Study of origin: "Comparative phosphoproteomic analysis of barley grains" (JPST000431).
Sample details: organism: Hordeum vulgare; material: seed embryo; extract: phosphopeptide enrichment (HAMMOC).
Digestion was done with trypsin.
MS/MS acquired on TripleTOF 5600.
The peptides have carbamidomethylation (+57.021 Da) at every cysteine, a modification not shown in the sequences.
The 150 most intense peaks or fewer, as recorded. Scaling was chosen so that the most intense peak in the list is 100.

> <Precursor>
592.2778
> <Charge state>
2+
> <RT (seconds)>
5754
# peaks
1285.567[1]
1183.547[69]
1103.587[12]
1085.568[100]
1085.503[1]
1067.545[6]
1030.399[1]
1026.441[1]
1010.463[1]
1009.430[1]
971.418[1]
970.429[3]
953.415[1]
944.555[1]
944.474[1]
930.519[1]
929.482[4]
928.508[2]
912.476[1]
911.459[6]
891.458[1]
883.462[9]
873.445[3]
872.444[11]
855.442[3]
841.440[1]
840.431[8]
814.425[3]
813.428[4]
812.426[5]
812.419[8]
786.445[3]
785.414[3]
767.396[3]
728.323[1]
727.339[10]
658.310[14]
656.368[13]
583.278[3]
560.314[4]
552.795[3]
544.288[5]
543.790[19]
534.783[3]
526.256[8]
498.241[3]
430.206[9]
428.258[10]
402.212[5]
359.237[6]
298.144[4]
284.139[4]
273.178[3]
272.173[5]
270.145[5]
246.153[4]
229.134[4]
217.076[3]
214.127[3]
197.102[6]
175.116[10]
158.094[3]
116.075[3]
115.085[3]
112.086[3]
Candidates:
#1 GRSELDS[Phospho]LAR (99%)
Modifications: phosphorylation on S7
Theoretical neutral mass: 1182.5394 Da
Precursor error: +1.4 ppm
Intensity explained: 31%
Bonds covered: 6 of 9
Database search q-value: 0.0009
Observed mass: 1182.541 Da
Marked peaks: {"658.310": "b6", "656.368": "y6-H3PO4", "872.444": "y8-H3PO4", "175.116": "y1", "727.339": "b7-H3PO4", "428.258": "y4-H3PO4", "430.206": "b4", "526.256": "b5-NH3", "840.431": "b8-H3PO4", "911.459": "b9-H3PO4", "197.102": "b2-NH3", "359.237": "y3", "284.139": "b3-NH3", "246.153": "y2", "158.094": "y1-NH3", "785.414": "y7-H3PO4", "214.127": "b2", "112.086": "imm(R-NH3)", "970.429": "y8", "873.445": "y8-H3PO4 iso1", "583.278": "prec-H2O++", "841.440": "b8-H3PO4 iso1", "1009.430": "b9"}